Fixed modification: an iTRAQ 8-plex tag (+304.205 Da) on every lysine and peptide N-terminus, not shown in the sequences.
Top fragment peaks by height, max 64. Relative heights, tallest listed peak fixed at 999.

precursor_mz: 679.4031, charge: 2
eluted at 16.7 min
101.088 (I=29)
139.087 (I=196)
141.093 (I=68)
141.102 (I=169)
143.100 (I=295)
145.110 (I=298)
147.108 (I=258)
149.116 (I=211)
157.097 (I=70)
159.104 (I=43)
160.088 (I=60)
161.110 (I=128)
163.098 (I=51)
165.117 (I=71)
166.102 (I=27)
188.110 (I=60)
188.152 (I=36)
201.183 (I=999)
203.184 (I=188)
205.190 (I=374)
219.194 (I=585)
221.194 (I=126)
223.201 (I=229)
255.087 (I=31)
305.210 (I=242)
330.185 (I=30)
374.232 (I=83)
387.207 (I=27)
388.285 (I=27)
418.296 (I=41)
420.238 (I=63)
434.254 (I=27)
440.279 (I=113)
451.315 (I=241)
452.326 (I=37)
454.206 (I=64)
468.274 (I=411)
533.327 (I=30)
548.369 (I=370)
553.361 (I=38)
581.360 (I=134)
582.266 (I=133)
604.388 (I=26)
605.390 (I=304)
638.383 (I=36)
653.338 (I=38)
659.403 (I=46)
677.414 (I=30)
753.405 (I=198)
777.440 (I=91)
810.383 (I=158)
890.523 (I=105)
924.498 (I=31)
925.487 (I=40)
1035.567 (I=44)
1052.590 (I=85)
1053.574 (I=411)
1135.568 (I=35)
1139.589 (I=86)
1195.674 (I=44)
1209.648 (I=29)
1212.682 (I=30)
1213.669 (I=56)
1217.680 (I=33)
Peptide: YLGDGPK
Estimated confidence: 0.99
Also possible: -
Chemical formula: C48[13C]14H100N14[15N]2O17
Calculated mass: 1356.7863 Da
Intensity explained: 26%
Bonds covered: 6 of 6
Organism: Acanthochromis polyacanthus
Peak identities: 468.274: b1, 548.369: y2, 605.390: y3, 305.210: intact tag, 451.315: y1, 753.405: b4, 581.360: b2, 440.279: a1, 890.523: y6, 777.440: y5, 553.361: a2, 638.383: b3

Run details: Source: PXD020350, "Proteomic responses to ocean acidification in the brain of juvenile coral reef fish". The sample under study is from Acanthochromis polyacanthus. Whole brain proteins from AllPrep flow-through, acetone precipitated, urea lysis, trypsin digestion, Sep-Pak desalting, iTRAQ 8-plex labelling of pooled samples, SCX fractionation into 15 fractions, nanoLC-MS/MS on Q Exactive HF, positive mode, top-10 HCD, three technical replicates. Enzyme used for proteolysis: trypsin. Spectrometer: Q Exactive HF.